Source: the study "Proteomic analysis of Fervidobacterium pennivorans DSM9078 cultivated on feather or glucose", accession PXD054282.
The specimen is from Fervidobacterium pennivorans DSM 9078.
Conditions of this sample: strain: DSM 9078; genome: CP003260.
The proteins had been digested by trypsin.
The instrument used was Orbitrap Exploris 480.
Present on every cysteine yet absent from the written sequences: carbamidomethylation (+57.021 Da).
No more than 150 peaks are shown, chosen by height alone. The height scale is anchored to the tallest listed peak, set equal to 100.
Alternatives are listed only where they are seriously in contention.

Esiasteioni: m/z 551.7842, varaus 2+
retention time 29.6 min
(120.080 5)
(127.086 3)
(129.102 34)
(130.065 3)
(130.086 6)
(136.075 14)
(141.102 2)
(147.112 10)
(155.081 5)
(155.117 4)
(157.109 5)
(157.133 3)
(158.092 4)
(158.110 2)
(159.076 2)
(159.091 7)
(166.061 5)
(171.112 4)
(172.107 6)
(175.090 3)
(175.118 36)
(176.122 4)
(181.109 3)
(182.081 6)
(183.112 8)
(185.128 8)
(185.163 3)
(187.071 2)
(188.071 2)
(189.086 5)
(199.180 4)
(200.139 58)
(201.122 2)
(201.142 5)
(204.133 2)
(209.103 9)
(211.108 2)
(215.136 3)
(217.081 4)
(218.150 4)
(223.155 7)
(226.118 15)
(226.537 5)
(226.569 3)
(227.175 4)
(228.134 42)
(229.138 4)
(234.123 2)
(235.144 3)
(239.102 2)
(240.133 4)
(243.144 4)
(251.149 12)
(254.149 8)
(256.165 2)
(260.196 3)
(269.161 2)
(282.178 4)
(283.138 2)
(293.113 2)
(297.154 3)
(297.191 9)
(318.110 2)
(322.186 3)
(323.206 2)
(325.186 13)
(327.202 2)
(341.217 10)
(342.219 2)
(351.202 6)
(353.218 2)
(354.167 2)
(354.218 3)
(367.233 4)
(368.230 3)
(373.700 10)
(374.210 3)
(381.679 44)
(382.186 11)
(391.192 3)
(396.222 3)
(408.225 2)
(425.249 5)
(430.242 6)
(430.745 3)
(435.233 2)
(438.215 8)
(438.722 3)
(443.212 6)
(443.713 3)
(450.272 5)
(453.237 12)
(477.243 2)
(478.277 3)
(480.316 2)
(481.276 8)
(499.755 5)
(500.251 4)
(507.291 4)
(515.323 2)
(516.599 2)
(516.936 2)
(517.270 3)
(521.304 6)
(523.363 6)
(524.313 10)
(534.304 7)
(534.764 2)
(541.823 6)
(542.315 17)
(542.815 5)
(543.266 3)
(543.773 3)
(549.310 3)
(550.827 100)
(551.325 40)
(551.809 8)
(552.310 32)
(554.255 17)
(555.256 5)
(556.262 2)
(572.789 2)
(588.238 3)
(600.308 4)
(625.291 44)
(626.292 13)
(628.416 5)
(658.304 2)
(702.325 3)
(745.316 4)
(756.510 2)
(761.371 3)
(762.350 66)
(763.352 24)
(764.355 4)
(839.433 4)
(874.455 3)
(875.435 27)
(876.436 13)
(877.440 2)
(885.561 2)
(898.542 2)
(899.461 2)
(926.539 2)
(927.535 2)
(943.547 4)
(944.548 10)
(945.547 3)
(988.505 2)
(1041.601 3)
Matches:
  NLIHAYTDR [99%]
Modified residues: none
Molecular formula: C48H75N15O15
Monoisotopic mass: 1101.5567 Da
Explained intensity: 43%
Backbone bonds with an ion: 6 of 8
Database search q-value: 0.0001
Observed mass: 1101.554 Da
Interpreted peaks:
175.118: y1
391.192: y3
554.255: y4
625.291: y5
762.350: y6
381.679: y6(2+)
875.435: y7
228.134: b2
341.217: b3
478.277: b4
549.310: b5
157.109: y1-18
158.092: y1-17
211.108: b2-17
323.206: b3-18
200.139: a2
543.266: p-17(2+)
181.109: int. HA-28
189.086: int. TD-28
199.180: int. LI-28
209.103: int. HA
217.081: int. TD
223.155: int. IH-28
227.175: int. LI
251.149: int. IH
322.186: int. IHA
136.075: immonium Y
176.122: y1 13C
201.142: a2 13C
229.138: b2 13C
342.219: b3 13C
555.256: y4 13C
556.262: y4 13C2
626.292: y5 13C
763.352: y6 13C
764.355: y6 13C2
876.436: y7 13C
877.440: y7 13C2